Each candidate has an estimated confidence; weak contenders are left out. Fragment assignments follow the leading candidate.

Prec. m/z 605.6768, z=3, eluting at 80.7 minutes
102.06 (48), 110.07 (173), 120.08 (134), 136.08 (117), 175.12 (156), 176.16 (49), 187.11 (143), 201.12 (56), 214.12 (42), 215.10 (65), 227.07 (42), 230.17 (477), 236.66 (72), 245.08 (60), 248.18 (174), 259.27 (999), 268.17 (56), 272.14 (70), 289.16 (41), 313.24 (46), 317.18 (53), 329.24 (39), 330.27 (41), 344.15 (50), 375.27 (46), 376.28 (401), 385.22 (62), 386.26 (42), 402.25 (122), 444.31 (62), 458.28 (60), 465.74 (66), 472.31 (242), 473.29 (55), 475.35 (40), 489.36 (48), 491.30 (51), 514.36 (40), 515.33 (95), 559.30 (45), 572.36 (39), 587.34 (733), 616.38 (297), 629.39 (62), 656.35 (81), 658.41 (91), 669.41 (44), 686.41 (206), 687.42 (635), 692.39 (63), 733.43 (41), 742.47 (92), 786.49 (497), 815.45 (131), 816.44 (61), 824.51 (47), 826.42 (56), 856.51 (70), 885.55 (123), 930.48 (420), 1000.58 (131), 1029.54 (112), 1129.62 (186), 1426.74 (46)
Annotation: 175.12 -> y1; 289.16 -> y2; 402.25 -> y3; 515.33 -> y4; 616.38 -> y5; 687.42 -> y6; 786.49 -> y7; 885.55 -> y8; 1000.58 -> y9; 1129.62 -> y10; 472.31 -> b2; 236.66 -> b2 2+; 587.34 -> b3; 686.41 -> b4; 815.45 -> b5; 930.48 -> b6; 465.74 -> b6 2+; 1029.54 -> b7; 272.14 -> y2-NH3; 385.22 -> y3-NH3; 669.41 -> y6-H2O; 444.31 -> a2; 658.41 -> a4; 187.11 -> int. DV-CO; 215.10 -> int. DV; 227.07 -> int. ED-H2O; 245.08 -> int. ED; 344.15 -> int. DVE; 473.29 -> int. K(tmt)D; 572.36 -> int. K(tmt)DV; 102.06 -> immonium E; 230.17 -> intact tag
Match: NK(tmt)DVEDVVATILNR
Reliability: 99%
Monoisotopic mass: 1814.0101 Da; Backbone bonds with an ion: 12 of 13; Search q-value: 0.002; From protein: Fructose-1,6-bisphosphatase class 2 (glpX, Q03224); Organism: Bacillus subtilis; Precursor neutral mass: 1814.009 Da; Order not fixed by the main ion series: N1-K2

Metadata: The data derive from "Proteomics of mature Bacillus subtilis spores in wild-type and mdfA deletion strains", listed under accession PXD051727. organism=Bacillus subtilis PY79. The sample: strain: PY79; material: mature spores; extract: high pH reversed-phase peptide fraction; fraction: 4. The peptides result from digestion with trypsin. Data acquired on Orbitrap Fusion.